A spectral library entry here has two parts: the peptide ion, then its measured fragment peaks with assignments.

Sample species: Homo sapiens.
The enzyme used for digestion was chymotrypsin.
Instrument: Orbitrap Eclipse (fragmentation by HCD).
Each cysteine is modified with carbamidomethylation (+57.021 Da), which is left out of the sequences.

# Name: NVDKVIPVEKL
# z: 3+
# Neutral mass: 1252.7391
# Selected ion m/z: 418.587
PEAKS
120.081	8
127.087	10
129.102	100
132.102	6 = y1
141.102	13
143.118	3
145.097	9
147.113	5
149.023	8
156.077	3
166.086	4
169.097	15
169.134	47
173.092	8
183.113	5
183.149	7
185.165	3
186.124	71 = a2
187.144	17
188.071	9
197.093	3 = b2-NH3
197.129	41
197.165	4
201.123	49
205.097	7
209.092	6
214.119	30 = b2
215.140	4
222.124	9
226.119	24
229.118	12
240.134	97
243.171	10 = y2-NH3
244.129	49
247.634	6
258.145	21
260.197	58 = y2
269.173	7
270.109	3
270.181	5
276.156	6
283.172	4
284.672	5 = y5-NH3++
293.184	41 = y5++
295.093	3
295.167	3
298.177	4
304.177	14
308.161	5 = int(PVE-H2O)
312.119	4 = b3-NH3
313.260	4
315.203	6
324.120	3
325.187	18
326.172	51 = int(PVE)
329.146	20 = b3
341.256	3 = int(KVI)
343.198	27 = int(VDK)
353.182	18
357.213	6 = int(VEK)
369.252	3
371.229	32 = y3-H2O
375.226	3
381.177	13
383.060	3
389.240	35 = y3
395.193	4
412.218	5
423.188	12
424.257	6 = b8-H2O++
428.287	17
429.221	6
439.247	4
440.216	15 = b4-NH3
442.267	6 = int(VDKV)
452.251	19
454.266	25 = int(PVEK)
456.282	12 = int(DKVI)
457.241	20 = b4
466.266	4
470.264	3
472.277	23
480.246	6
488.308	27 = y4
497.273	7
498.289	6
511.290	5
521.271	4
522.258	4
528.314	10 = a5
537.340	4
538.289	32
556.309	87 = b5
565.335	5
567.349	9 = y5-H2O
585.361	93 = y5
609.310	51
669.391	7 = b6
698.443	7 = y6
724.334	4
Match probability: 99%

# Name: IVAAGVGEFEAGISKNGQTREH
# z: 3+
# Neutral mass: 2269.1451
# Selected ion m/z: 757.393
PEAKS
120.081	29 = immonium F
129.065	7 = int(AG)
129.102	50
136.075	25
143.081	8 = int(AA)
156.076	17 = y1
166.086	26
171.076	10
173.128	10 = int(IS-CO)
181.563	42
185.164	88 = a2
186.123	8
200.102	13 = int(AAG)
200.139	18
201.123	19 = int(IS)
213.160	63 = b2
228.134	11 = int(AGV)
229.119	20
231.113	24
234.122	7
240.135	10 = int(GIS-H2O)
242.149	15 = int(VAA)
258.146	8 = int(GIS)
260.195	14
262.115	8
265.122	8
268.130	10
271.175	12
277.118	100 = int(EF)
284.197	24 = b3
299.170	14 = int(VAAG)
311.171	14
313.186	12
328.198	17
342.132	7
372.831	9
384.218	14
411.205	8
427.266	19
440.251	13
529.263	14
531.283	17
542.267	9 = y4
545.236	11
553.333	10
558.286	8
587.298	9
591.254	8
647.349	15
649.336	22 = y12++
657.808	11
698.342	7
712.845	8
714.358	12
727.350	11 = y6
729.351	11
739.361	12
761.353	9
776.392	12
787.386	20 = y14++
811.893	9
841.393	23 = y7
843.400	11 = y15-NH3++
851.910	11 = y15++
861.434	10
871.421	11 = y16-H2O++
874.927	10
875.417	14
880.424	75 = y16++
881.442	15
882.457	8
890.446	14
891.437	15
906.928	23
924.440	12
929.957	20 = y17++
956.465	10
958.468	78 = y18++
960.985	11
961.470	14
969.497	13 = y8
972.491	8
993.985	40 = y19++
1020.494	14 = y20-H2O++
1029.503	89 = y20++
1040.468	11
1056.518	44 = y9
1079.045	10 = y21++
1079.532	11
1101.532	24
1102.529	29
1109.576	14
1113.551	9
1119.543	24
1213.570	12
1218.609	18
1219.622	20
1226.624	32 = y11
1297.649	28 = y12
1426.714	18 = y13
Match probability: 90%

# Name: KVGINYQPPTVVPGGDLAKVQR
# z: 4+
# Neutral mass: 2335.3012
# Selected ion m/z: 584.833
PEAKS
120.080	13
129.101	49
136.075	46 = immonium Y
159.091	6
159.112	4
165.053	6
166.085	12
171.112	5 = int(GI)
173.128	21 = int(TV-CO)
175.118	7 = y1
181.096	10 = int(PT-H2O)
181.573	10
182.080	19
183.112	5 = int(TV-H2O)
187.107	20
197.128	8 = int(VP)
199.107	7 = int(PT)
201.122	12 = int(TV)
213.086	5
216.098	6
229.154	7
258.144	6
280.165	10 = int(PTV-H2O)
282.181	5
285.155	8 = int(GIN)
292.130	6 = int(YQ)
295.165	5
298.176	20 = int(PTV)
300.170	30
301.192	5 = y5++
326.245	8
327.130	10 = int(PGGD)
338.190	4
347.533	6 = y10+++
357.735	5 = y6++
362.198	5
367.235	6
368.160	5
369.164	10
369.252	7
370.167	12
395.229	8 = int(PPTV)
397.241	7
398.276	5 = b4
399.235	7
402.244	12 = y3
411.188	26
440.212	5 = int(PGGDL)
466.302	5
471.215	5
471.281	6
472.274	6 = y9++
479.615	10 = y14+++
494.298	19 = int(PPTVV)
505.959	9
511.787	5 = y10-H2O++
511.964	38 = y15+++
512.306	57
512.633	11
513.326	6
520.797	96 = y10++
526.212	7
527.208	4
530.341	11 = y4
540.279	5
556.366	6
570.332	15 = y11++
601.379	15 = y5
639.286	6
646.821	5
652.093	6
658.353	5 = b6-NH3
675.381	24 = b6
680.363	11
680.614	11
692.409	21
714.462	12 = y6
718.917	14 = y14++
741.377	5
745.409	8 = b15-H2O++
753.409	5
755.388	6
758.427	9
763.408	6
767.442	41 = y15++
786.419	13 = b7-NH3
792.416	13
803.442	35 = b7
820.424	9
835.431	7
869.439	5
886.504	5 = y8
892.495	6
903.439	6
943.534	24 = y9
1040.588	100 = y10
1081.567	5 = b10-NH3
1139.661	12 = y11
1197.660	5 = b11
1238.735	5 = y12
Match probability: 99%

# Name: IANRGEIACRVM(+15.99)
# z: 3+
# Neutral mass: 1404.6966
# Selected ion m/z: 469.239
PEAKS
120.081	19
129.102	100
136.076	9
145.061	5
156.077	63
157.133	7 = a2
159.077	5
173.056	9
181.554	4
181.572	4
182.081	5
187.071	5
205.082	11
216.099	4
240.135	4
241.118	4
251.150	4
257.196	4
269.162	8
285.135	4
297.686	4
366.554	5
366.887	10
367.703	4
383.209	7
391.723	6
405.720	3
421.225	4 = y3
431.900	7
432.189	3
433.233	4
433.568	11
449.218	4
453.728	7
463.586	4
476.282	3
480.785	4
484.254	14
489.795	5
498.801	4
500.250	4
513.269	5
514.770	7
515.264	4
517.262	6 = y4-CH4SO
519.249	12
528.259	8
550.300	9
560.293	4
569.816	5
571.332	3
572.339	6
573.809	4
574.300	7
574.792	4
579.303	17 = y10-CH4SO++
581.258	12 = y4
583.299	29
588.300	7 = y5-CH4SO
593.310	5
594.317	8
597.336	7
600.351	4
600.852	5
611.302	15 = y10++
613.348	10 = a6
614.820	47 = y11-CH4SO++
617.281	3
629.833	5
637.815	7 = y11-H2O++
638.322	10 = y11-H2O++ isotope
638.831	10
641.342	32 = b6
646.820	45 = y11++
647.326	47 = y11++ isotope
649.852	10
652.298	16 = y5
657.859	4
658.362	15
697.345	4
734.400	5
754.426	5 = b7
765.383	7 = y6
769.325	4
810.435	4
882.428	8
897.423	5
906.457	9
958.505	4
982.519	5
992.512	4
993.496	4
1010.521	10
1011.496	5
1037.491	11
1058.581	4
1071.587	4
1072.597	4
1138.622	9
1187.612	4
Match probability: 99%

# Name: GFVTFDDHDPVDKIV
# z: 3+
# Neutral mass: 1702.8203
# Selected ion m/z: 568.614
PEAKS
120.081	49 = immonium F
129.102	44
132.101	3
136.075	3
166.086	3
173.129	10
177.084	4
177.102	100 = a2
181.566	10
188.071	19
197.165	3
199.108	4
201.124	14
205.097	56 = b2
209.092	3
214.119	4
216.135	11
219.149	3
221.129	13
226.119	17
231.171	12 = y2
237.161	5
244.130	28
249.124	5
253.095	5
255.171	4
259.145	4
284.198	4
304.166	8 = b3
329.222	3
336.229	5
354.238	3
357.214	3 = int(DKI)
359.266	4 = y3
368.123	6 = int(DDH)
396.742	7
405.214	5 = b4
439.289	4
440.252	9 = int(PVDK)
474.292	3 = y4
483.149	6 = int(DDHD)
518.243	3
535.323	5
553.339	10 = int(PVDKI)
555.274	3
576.774	5 = y10++
582.774	5
585.761	8
588.253	3
591.780	8
616.243	5
628.305	7
630.220	14
633.299	11
635.794	3
642.304	21
650.322	8 = y11++
668.362	4
670.418	15 = y6
677.840	6
679.268	4
682.835	5
683.337	5
691.838	12 = y12-H2O++
700.843	17 = y12++
706.324	9
707.380	3
708.379	5
713.254	4
715.306	4
731.268	30
738.394	4
750.375	8 = y13++
785.448	3 = y7
787.414	3
794.303	4
808.422	4
819.405	15
826.344	8
828.325	4
830.337	15
861.407	3
899.397	3
904.484	9 = y8-H2O
905.427	4
909.378	3
922.536	4
927.392	25
932.490	15
941.370	10
1022.508	4
1026.460	14
1042.419	28
1051.453	4
1059.432	4
1069.464	10
1141.486	19
1152.549	5 = y10
1170.517	13
1269.580	6
Match probability: 99%